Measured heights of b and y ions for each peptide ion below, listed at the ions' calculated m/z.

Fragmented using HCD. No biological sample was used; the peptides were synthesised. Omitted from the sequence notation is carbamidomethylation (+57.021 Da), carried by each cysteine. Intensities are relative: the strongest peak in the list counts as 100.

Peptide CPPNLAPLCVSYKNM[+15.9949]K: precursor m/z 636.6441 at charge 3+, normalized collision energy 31
628.312 ... 100 y10(2+),
786.381 ... 82 y6,
653.308 ... 69 b6,
825.921 ... 67 y14(2+),
663.831 ... 44 y11(2+),
1255.617 ... 41 y10,
147.113 ... 33 y1,
258.091 ... 33 b2,
582.270 ... 28 b5,
863.444 ... 23 b8,
885.450 ... 23 y7,
699.349 ... 21 y5,
1045.480 ... 21 y8,
408.191 ... 10 y3,
523.244 ... 10 y8(2+),
536.286 ... 10 y4,
720.373 ... 10 y12(2+),
777.394 ... 10 y13(2+),
355.143 ... 8 b3,
443.229 ... 8 y7(2+),
469.186 ... 8 b4

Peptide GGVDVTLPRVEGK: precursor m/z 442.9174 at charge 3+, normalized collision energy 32
685.399 ... 100 y6,
899.531 ... 54 y8,
557.317 ... 44 y10(2+),
450.269 ... 31 y8(2+),
798.483 ... 24 y7,
499.803 ... 21 y9(2+),
204.134 ... 18 y2,
343.203 ... 16 y6(2+),
399.745 ... 12 y7(2+),
329.146 ... 9 b4,
214.119 ... 8 b3,
115.050 ... 6 b2,
147.113 ... 5 y1,
333.177 ... 2 y3,
588.346 ... 2 y5,
998.599 ... 1 y9

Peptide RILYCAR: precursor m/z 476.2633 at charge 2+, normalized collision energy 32
795.418 ... 100 y6,
175.119 ... 80 y1,
682.334 ... 80 y5,
546.340 ... 60 b4,
569.250 ... 40 y4,
706.370 ... 40 b5,
383.277 ... 20 b3,
777.408 ... 20 b6

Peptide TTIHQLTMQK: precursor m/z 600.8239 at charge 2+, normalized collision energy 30
443.234 ... 100 y7(2+),
885.461 ... 75 y7,
147.113 ... 70 y1,
499.776 ... 53 y8(2+),
748.402 ... 51 y6,
620.344 ... 36 y5,
203.103 ... 28 b2,
453.246 ... 28 b4,
550.300 ... 28 y9(2+),
581.304 ... 28 b5,
507.260 ... 26 y4,
926.476 ... 24 b8,
275.171 ... 23 y2,
998.545 ... 23 y8,
795.436 ... 22 b7,
694.388 ... 21 b6,
1054.535 ... 17 b9,
406.212 ... 10 y3,
398.222 ... 6 b7(2+)